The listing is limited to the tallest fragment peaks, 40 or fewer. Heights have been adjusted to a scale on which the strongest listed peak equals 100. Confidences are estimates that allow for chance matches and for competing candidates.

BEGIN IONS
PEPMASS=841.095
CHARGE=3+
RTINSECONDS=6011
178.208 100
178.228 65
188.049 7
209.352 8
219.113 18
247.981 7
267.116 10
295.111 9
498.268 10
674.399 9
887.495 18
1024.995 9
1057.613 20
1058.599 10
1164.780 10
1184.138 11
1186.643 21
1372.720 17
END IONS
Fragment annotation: 674.399 y5 | 887.495 y7 +NV | 1057.613 y9 +GL | 1186.643 y10 +E | 1372.720 y11 +W | 295.111 b2 +YM | 267.116 a2
Call: YMNSGPVVAMVWEGLNVVK(gg)TGR
Confidence: 90%
Elemental formula: C111H177N31O32S2; Backbone bonds with an ion: 6 of 21; Observed mass: 2520.263 Da; Residues the ladder does not order: Y1-M2, N3-V11, G14-L15, N16-V17, V18-R22

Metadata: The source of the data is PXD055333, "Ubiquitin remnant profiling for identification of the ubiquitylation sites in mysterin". The sample material stems from Homo sapiens. The sample: strain: HEK293T; material: cells; genotype: mysterin RING finger mutant (H4014N) overexpression; extract: K-ε-GG ubiquitin remnant peptide enrichment. The digestion used trypsin. The fragmentation method was HCD, and the measurements were made on Orbitrap Fusion Lumos.